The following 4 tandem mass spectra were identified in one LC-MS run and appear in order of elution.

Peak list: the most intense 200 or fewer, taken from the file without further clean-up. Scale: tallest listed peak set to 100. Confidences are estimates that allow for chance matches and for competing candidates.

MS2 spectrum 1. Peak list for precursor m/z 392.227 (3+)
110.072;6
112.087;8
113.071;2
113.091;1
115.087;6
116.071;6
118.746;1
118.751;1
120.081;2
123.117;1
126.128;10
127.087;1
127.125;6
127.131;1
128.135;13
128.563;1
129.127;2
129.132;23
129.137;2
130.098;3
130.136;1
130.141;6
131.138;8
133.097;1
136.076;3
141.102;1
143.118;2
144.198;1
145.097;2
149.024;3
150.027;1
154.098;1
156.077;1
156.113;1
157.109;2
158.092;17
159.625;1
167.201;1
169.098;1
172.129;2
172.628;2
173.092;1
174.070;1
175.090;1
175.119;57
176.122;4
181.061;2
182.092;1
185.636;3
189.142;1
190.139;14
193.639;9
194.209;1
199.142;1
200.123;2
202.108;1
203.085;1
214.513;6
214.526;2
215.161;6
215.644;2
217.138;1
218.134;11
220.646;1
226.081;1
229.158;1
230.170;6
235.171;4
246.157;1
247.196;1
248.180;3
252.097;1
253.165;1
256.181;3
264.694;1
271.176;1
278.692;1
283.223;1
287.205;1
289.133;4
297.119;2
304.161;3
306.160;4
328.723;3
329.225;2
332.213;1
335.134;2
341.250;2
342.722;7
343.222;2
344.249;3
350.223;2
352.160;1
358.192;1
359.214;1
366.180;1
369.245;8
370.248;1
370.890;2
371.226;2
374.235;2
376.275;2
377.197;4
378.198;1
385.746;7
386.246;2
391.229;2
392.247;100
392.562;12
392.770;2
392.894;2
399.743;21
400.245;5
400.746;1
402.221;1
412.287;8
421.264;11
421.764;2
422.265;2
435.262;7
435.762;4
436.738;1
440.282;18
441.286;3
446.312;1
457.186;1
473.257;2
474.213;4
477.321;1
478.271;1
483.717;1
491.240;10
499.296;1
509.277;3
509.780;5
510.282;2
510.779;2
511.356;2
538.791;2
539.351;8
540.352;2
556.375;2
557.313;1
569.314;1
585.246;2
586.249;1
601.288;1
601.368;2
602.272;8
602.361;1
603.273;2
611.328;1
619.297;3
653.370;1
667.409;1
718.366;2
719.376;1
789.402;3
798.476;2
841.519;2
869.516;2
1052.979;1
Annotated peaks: 175.119 y1 | 129.132 reporter ion | 399.743 b5^2+ | 440.282 b2-17 | 158.092 y1-17 | 128.135 reporter ion | 491.240 y4 | 126.128 reporter ion | 193.639 b1^2+ | 131.138 reporter ion | 602.272 y5-17 | 539.351 b3-17 | 112.087 R-17 immonium | 435.262 b6^2+ | 342.722 b4^2+ | 130.141 reporter ion | 127.125 reporter ion | 230.170 tag ion | 400.245 b5^2+ isotope | 377.197 y3 | 306.160 y2 | 474.213 y4-17 | 176.122 y1 isotope | 435.762 b6^2+ isotope | 289.133 y2-17 | 619.297 y5 | 441.286 b2-17 isotope | 789.402 y7 | 540.352 b3-17 isotope | 798.476 b5 | 343.222 b4^2+ isotope | 157.109 y1-18 | 129.137 reporter ion | 841.519 a6 | 718.366 y6 | 603.273 y5-17 isotope | 556.375 b3 | 869.516 b6 | 129.127 reporter ion | 130.136 reporter ion | 175.090 int AM-28 | 667.409 b4-17 | 127.131 reporter ion | 378.198 y3 isotope | 229.158 b2^2+ | 400.746 b5^2+ 2nd isotope | 278.692 b3^2+ | 220.646 b2-17^2+ | 203.085 int AM | 719.376 y6 isotope | 113.091 R-17 immonium isotope
Proposed peptide: (+229.16)-RAVQNAMR
Confidence: high, 99%
Share of listed intensity explained: 47%
Observed mass: 1173.659 Da

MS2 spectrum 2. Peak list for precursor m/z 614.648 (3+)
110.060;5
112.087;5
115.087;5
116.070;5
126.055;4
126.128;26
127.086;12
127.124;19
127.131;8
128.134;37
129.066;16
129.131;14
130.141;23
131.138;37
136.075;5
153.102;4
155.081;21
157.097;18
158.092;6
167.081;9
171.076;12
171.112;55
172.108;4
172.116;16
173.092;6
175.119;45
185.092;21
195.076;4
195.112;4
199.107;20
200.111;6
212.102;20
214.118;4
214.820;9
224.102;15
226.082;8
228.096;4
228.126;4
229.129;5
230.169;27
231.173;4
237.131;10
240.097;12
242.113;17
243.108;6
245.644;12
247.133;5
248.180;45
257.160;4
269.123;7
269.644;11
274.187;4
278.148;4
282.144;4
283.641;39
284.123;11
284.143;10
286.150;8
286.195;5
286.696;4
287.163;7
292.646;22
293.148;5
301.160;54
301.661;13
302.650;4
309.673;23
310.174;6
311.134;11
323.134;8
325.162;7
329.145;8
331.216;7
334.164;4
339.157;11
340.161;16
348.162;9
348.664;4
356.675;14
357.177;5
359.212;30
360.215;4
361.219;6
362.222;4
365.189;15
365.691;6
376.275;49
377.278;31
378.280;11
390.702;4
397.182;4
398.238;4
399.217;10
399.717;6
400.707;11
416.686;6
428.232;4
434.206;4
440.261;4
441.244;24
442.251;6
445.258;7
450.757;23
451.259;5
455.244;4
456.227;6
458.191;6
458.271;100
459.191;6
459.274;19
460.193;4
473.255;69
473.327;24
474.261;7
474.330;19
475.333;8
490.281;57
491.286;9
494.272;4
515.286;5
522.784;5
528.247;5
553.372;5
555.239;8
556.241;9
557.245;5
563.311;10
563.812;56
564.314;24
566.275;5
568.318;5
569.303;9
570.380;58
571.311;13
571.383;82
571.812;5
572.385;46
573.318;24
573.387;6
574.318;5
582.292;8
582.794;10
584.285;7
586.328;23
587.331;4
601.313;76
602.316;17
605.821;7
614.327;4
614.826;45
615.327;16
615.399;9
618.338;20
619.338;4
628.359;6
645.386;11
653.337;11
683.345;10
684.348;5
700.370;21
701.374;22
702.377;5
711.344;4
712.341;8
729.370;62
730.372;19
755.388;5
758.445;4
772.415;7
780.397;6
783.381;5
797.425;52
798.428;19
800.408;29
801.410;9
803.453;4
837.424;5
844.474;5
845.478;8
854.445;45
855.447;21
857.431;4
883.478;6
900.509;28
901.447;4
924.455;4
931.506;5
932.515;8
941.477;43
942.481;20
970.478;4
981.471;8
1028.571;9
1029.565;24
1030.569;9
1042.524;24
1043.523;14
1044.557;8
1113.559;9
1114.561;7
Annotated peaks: 458.271 y4 | 601.313 b3 | 473.255 b2 | 729.370 b4 | 797.425 y7 | 175.119 y1 | 854.445 y8 | 941.477 y9 | 131.138 reporter ion | 128.134 reporter ion | 359.212 b1 | 800.408 b5 | 230.169 tag ion | 126.128 reporter ion | 573.318 a3 | 1042.524 y10 | 441.244 y4-17 | 130.141 reporter ion | 586.328 y5 | 701.374 a4 | 855.447 y8 isotope | 700.370 y6 | 942.481 y9 isotope | 127.124 reporter ion | 798.428 y7 isotope | 459.274 y4 isotope | 730.372 b4 isotope | 242.113 int SGP | 602.316 b3 isotope | 340.161 int PNQ | 224.102 int SGP-18 | 1043.523 y10 isotope | 129.131 reporter ion | 399.217 y7^2+ | 683.345 y6-17 | 569.303 y5-17 | 1113.559 y11 | 801.410 b5 isotope | 127.131 reporter ion | 712.341 b4-17 | 445.258 a2 | 331.216 a1 | 1114.561 y11 isotope | 772.415 a5 | 474.261 b2 isotope | 584.285 b3-17 | 269.123 int GPN | 442.251 y4-17 isotope | 361.219 y3 | 158.092 y1-17 | 456.227 b2-17 | 780.397 y7-17 | 399.717 y7^2+ isotope | 837.424 y8-17 | 568.318 y5-18 | 684.348 y6-17 isotope | 702.377 a4 isotope | 783.381 b5-17 | 112.087 R-17 immonium | 574.318 a3 isotope | 397.182 int GPNQ | 440.261 y4-18 | 360.215 b1 isotope | 924.455 y9-17 | 172.108 y3-18^2+ | 970.478 b7-18 | 257.160 y2-17 | 587.331 y5 isotope | 274.187 y2 | 231.173 tag ion isotope | 901.447 b6 | 390.702 y7-17^2+ | 455.244 b2-18
Proposed peptide: (+229.16)-ENQQATSGPNQPSVR
Confidence: high, 99%
Share of listed intensity explained: 44%
Observed mass: 1840.922 Da

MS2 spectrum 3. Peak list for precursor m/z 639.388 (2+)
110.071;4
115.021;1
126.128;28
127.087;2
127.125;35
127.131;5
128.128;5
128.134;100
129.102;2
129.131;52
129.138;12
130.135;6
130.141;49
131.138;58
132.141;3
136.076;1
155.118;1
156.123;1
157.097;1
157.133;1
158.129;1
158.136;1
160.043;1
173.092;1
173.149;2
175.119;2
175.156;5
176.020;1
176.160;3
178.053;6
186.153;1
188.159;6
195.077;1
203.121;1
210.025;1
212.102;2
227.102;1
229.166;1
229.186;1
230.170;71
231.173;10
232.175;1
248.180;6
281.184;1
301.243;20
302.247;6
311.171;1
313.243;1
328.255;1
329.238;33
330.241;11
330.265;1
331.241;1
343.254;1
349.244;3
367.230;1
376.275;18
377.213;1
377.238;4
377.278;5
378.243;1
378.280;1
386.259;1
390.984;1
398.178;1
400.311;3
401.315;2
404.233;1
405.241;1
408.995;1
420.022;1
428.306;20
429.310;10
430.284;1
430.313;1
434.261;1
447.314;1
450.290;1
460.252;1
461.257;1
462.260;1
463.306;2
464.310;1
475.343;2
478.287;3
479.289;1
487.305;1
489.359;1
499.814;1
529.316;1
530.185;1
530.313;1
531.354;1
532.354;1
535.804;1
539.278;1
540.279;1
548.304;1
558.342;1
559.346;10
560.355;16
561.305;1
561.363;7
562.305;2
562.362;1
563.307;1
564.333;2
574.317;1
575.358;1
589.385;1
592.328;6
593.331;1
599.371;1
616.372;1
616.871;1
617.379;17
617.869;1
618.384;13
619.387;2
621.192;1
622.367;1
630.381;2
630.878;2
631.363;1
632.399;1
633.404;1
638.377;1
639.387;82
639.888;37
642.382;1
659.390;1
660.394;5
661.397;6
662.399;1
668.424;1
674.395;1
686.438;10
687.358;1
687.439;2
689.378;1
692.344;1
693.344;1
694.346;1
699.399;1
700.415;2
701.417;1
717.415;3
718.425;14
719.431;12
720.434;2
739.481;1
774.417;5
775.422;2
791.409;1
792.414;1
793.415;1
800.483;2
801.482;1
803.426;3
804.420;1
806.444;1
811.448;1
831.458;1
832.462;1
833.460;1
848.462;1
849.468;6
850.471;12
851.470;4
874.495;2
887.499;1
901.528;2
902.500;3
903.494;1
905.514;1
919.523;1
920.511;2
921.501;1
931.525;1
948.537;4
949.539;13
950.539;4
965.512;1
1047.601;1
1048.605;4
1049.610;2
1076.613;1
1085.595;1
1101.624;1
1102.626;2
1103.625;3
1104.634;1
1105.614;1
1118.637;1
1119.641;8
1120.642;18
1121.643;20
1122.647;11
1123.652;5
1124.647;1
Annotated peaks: 128.134 reporter ion | 639.387 precursor^2+ | 230.170 tag ion | 131.138 reporter ion | 129.131 reporter ion | 130.141 reporter ion | 639.888 precursor^2+ isotope | 127.125 reporter ion | 126.128 reporter ion | 376.275 y1 | 129.138 reporter ion | 231.173 tag ion isotope | 686.438 y4 | 130.135 reporter ion | 592.328 b3 | 128.128 reporter ion | 127.131 reporter ion | 377.278 y1 isotope | 377.238 b1 | 132.141 reporter ion isotope | 478.287 b2 | 349.244 a1 | 803.426 b5 | 902.500 b6 | 475.343 y2 | 630.381 precursor-18^2+ | 630.878 precursor-18^2+ isotope | 687.439 y4 isotope | 901.528 y6 | 564.333 a3 | 800.483 y5 | 874.495 a6 | 593.331 b3 isotope | 574.317 b3-18 | 450.290 a2 | 589.385 y3 | 378.280 y1 2nd isotope | 232.175 tag ion 2nd isotope | 689.378 b4 | 378.243 b1 isotope | 668.424 y4-18 | 479.289 b2 isotope | 801.482 y5 isotope
Proposed peptide: (+229.16)-FTNPNVK(+229.16)
Confidence: fairly high, 90%
Share of listed intensity explained: 58%
Observed mass: 1276.761 Da
Probably mixed in: (+229.16)-VVMTGPSK(+229.16), charge 2, m/z 638.89; its peaks: 428.306 b2 | 463.306 y2 | 559.346 b3 | 560.355 y3 | 617.379 y4 | 660.394 b4 | 717.415 b5 | 718.425 y5 | 849.468 y6 | 948.537 y7

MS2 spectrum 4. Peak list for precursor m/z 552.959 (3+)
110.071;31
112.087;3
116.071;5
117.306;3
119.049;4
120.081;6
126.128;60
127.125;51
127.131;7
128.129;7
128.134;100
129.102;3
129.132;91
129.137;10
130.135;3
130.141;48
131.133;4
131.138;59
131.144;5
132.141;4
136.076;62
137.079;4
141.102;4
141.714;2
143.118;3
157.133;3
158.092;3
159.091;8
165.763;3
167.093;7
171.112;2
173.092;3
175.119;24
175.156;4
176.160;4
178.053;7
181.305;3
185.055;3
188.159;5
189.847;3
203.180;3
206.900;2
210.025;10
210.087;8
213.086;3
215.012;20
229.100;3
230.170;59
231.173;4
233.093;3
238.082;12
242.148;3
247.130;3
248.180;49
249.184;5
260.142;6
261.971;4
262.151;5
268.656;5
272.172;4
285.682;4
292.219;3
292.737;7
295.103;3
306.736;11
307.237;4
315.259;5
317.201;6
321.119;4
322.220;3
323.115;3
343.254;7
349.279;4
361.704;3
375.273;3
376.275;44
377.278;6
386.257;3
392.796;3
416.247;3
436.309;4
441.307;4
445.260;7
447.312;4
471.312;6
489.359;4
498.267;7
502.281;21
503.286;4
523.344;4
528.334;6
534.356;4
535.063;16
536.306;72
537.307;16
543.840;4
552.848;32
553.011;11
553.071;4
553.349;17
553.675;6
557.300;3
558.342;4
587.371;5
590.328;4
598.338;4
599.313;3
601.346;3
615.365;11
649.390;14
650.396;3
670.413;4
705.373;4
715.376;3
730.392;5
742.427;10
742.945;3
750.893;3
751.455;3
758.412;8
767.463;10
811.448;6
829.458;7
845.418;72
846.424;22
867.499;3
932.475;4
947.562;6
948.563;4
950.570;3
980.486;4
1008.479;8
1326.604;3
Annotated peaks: 128.134 reporter ion | 129.132 reporter ion | 536.306 y2 | 845.418 b6 | 136.076 Y immonium | 126.128 reporter ion | 131.138 reporter ion | 230.170 tag ion | 127.125 reporter ion | 130.141 reporter ion | 376.275 y1 | 846.424 b6 isotope | 502.281 b3 | 537.307 y2 isotope | 649.390 y3 | 615.365 b4 | 129.137 reporter ion | 1008.479 b7 | 127.131 reporter ion | 128.129 reporter ion | 445.260 b2 | 317.201 b1 | 377.278 y1 isotope | 260.142 y2-17^2+ | 131.144 reporter ion | 587.371 a4 | 268.656 y2^2+ | 730.392 b5 | 980.486 a7 | 503.286 b3 isotope | 231.173 tag ion isotope | 131.133 reporter ion | 598.338 b4-17 | 137.079 Y immonium isotope | 132.141 reporter ion isotope | 650.396 y3 isotope | 130.135 reporter ion
Proposed peptide: (+229.16)-SQGLDDYIC(+57.02)K(+229.16)
Confidence: high, 99%
Share of listed intensity explained: 61%
Observed mass: 1655.855 Da

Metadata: Cleavage enzyme: trypsin.